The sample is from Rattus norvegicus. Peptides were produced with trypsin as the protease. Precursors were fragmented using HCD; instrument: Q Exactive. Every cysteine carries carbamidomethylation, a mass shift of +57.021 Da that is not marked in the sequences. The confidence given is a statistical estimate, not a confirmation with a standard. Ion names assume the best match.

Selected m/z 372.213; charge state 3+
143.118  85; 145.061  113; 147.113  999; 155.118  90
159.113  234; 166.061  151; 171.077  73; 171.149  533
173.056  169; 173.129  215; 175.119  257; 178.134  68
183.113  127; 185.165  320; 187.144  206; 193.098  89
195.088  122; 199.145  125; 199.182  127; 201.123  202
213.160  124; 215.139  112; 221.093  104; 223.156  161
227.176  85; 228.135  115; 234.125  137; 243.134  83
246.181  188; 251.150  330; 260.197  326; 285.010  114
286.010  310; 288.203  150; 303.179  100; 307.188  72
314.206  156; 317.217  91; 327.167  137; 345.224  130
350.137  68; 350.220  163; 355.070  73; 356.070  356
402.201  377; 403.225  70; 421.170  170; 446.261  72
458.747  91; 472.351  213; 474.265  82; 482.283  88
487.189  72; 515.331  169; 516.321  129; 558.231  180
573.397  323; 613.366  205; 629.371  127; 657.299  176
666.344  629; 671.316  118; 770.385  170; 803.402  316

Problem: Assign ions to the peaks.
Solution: y1 +K at 147.113 | y2 +V at 246.181 | y3 +A at 317.217 | y3 2+ at 159.113 | y4 +E at 446.261 | y6 +GY at 666.344 | y7 +H at 803.402 | y8 2+ +L at 458.747 | b2 +VV at 199.145 | a2 at 171.149 | int(GYE) at 350.137 | int(VLH) at 350.220 | int(GYEA) at 421.170 | int(HGYE) at 487.189

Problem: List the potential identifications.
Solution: VVLHGYEAVK (prob. 0.99)

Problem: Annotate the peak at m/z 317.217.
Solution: m/z 317.217 is y3: the last 3 residues (AVK), charge 1+.

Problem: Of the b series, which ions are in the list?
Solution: b2.

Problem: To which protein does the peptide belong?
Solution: Cytochrome P450 2C11 (Cyp2c11, P08683), residues 75 to 84; it is shared, with other genes numbering 1.